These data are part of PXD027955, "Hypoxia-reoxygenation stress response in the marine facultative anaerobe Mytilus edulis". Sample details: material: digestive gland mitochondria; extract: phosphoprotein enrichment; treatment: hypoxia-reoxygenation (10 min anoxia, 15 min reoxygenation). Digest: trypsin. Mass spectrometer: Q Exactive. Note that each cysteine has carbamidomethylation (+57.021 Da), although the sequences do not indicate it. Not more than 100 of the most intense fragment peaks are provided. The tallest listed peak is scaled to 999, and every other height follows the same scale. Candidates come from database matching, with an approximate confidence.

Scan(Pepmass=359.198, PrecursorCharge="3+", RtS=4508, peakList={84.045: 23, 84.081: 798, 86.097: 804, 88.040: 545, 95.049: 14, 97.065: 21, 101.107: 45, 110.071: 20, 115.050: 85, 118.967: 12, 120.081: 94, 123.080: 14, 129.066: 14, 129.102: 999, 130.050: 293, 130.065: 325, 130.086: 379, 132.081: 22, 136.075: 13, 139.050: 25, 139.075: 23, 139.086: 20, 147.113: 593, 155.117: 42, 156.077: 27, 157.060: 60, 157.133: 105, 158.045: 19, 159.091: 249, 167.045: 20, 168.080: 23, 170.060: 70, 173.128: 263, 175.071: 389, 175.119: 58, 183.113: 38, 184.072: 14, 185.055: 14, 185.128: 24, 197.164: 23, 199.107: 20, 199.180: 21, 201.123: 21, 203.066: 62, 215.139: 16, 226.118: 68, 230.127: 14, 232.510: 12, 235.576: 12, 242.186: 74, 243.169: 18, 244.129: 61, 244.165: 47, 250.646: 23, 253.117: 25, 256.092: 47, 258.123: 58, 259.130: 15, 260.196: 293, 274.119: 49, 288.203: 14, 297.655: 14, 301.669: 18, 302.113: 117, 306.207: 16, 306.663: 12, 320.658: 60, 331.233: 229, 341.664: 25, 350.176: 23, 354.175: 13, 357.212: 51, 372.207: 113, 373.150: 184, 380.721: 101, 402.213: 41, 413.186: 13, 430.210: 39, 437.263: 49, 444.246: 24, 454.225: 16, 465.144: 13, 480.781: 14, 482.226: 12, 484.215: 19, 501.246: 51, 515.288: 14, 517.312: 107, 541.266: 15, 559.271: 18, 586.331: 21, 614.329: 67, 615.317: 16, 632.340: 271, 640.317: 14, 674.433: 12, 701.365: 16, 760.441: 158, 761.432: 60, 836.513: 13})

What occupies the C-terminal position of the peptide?
It is lysine (K).

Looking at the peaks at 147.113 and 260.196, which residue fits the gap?
A gap of 113.083 fits leucine or isoleucine (L/I), residue mass 113.084.

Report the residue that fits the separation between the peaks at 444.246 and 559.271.
Gap of 115.025 observed, consistent with residue mass 115.027 for aspartate (D).

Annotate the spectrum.
y1 +K 147.113 | y2 +L 260.196 | y3 +A 331.233 | y4 +W 517.312 | y5 +D 632.340 | y6 +K 760.441 | y6^2 380.721 | y7^2 +L 437.263 | y8^2 +S 480.781 | b2 +DS 203.066 | b4 +LK 444.246 | b5 +D 559.271 | y1-H2O 129.102 | y1-NH3 130.086 | y2-H2O 242.186 | y2-NH3 243.169 | y4-NH3^2 250.646 | y5-H2O 614.329 | y5-NH3 615.317 | y6-NH3^2 372.207 | b2-H2O 185.055 | b5-H2O 541.266 | a1 88.040 | a2 175.071 | AL-CO internal 157.133 | SL-CO internal 173.128 | SL-H2O internal 183.113 | AL internal 185.128 | SL internal 201.123 | WA-CO internal 230.127 | KD internal 244.129 | WA internal 258.123 | DW-CO internal 274.119 | DW internal 302.113 | LKD internal 357.212 | DWA internal 373.150 | KDW internal 430.210 | KDWA internal 501.246 | immonium K-NH3 84.081 | immonium L/I 86.097 | immonium K 101.107 | immonium W 159.091

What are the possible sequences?
DSLKDWALK
Match probability: 0.99

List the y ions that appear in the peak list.
y1, y2, y3, y4, y5, y6, y7 and y8.

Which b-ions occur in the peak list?
b2, b4 and b5.

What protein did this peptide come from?
Tetraspanin (MEDL_65061, A0A8S3V7D8), residues 215 to 223 (not unique: other genes encoding it, 1).

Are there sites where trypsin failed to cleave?
1 (after K4).